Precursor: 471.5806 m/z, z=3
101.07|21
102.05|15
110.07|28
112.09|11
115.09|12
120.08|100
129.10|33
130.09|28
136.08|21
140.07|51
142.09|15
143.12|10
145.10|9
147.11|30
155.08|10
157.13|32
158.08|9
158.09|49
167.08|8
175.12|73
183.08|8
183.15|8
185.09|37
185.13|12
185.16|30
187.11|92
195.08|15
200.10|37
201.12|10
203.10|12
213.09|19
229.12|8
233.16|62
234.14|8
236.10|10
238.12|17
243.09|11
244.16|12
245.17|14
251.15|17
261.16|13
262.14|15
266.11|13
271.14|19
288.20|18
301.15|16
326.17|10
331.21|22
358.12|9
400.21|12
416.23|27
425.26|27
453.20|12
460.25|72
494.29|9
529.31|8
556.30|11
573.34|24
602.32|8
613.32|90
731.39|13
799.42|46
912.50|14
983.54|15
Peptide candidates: {"ETAQAIK[Carboxymethyl]GMHIR": 0.75}
Assigned peaks:
101.07,imm. Q
102.05,a1
110.07,imm. H
112.09,imm. R-NH3
158.09,y1-NH3
175.12,y1
203.10,a2
213.09,b2-H2O
271.14,internal AQA
288.20,y2
301.15,internal TAQ
400.21,y6^2
425.26,y3
556.30,y4
613.32,y5
799.42,y6
912.50,y7
983.54,y8

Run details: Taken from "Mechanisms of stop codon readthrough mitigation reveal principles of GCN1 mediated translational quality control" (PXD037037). Organisms in this study: Caenorhabditis elegans and Homo sapiens. The enzyme used for digestion was trypsin. Mass spectrometer Q Exactive HF, fragmentation HCD.